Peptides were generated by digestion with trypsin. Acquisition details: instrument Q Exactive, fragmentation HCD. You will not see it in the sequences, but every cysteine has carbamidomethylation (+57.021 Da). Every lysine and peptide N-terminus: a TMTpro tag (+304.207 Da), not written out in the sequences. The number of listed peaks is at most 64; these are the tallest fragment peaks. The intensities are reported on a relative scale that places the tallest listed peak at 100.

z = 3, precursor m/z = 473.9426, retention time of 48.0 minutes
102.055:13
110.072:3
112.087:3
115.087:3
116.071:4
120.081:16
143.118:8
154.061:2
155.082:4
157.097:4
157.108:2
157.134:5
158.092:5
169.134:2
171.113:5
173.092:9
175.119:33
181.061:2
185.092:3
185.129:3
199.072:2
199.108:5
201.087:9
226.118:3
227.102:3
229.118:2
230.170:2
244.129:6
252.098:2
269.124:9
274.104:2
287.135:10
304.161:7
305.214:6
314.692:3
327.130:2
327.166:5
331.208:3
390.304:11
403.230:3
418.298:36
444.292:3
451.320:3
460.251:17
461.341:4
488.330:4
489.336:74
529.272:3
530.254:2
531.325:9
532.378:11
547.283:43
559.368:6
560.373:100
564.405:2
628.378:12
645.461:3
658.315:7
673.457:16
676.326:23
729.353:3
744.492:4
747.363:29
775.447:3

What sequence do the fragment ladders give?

Precursor record: m/z 473.9426 | charge 3+ | neutral mass 1418.806 Da.

y series, C-terminal end first, starting from the mass of water plus a proton (19.018):
y1 175.119: +156.101 = R
y2 304.161: +129.042 = E
y3 403.230: +99.069 = V
y4 460.251: +57.021 = G
y5 547.283: +87.032 = S
y6 676.326: +129.043 = E
y7 747.363: +71.037 = A
From the end of the y ladder to the whole peptide (MH+): 672.45 = a gap, not read here

With a proton (1.007) as the starting point, the b ladder from the N-terminus reads:
b1 418.298: +417.291 = L/I with the terminal +304.21
b2 489.336: +71.038 = A
b3 560.373: +71.037 = A
b4 673.457: +113.084 = L/I
b5 744.492: +71.035 = A

The peptide comes out as LAAIAESGVER, calculated mass 1418.805 Da. Caveat: nothing in these steps tells L from I.

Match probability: 99%
Annotated peaks:
immonium E	102.06
immonium R-NH3	112.09
internal GV	157.10
y1-H2O	157.11
internal AI-CO	157.13
y1-NH3	158.09
internal AE-CO	173.09
y1	175.12
internal AI	185.13
internal AE	201.09
internal SGV-H2O	226.12
internal VE	229.12
internal SGV	244.13
internal ESG	274.10
y2-NH3	287.14
y2	304.16
cleaved tag	305.21
a1	390.30
y3	403.23
b1	418.30
y4	460.25
a2	461.34
b2	489.34
y5-H2O	529.27
y5-NH3	530.25
a3	532.38
y5	547.28
b3	560.37
a4	645.46
y6-H2O	658.32
b4	673.46
y6	676.33
y7-H2O	729.35
b5	744.49
y7	747.36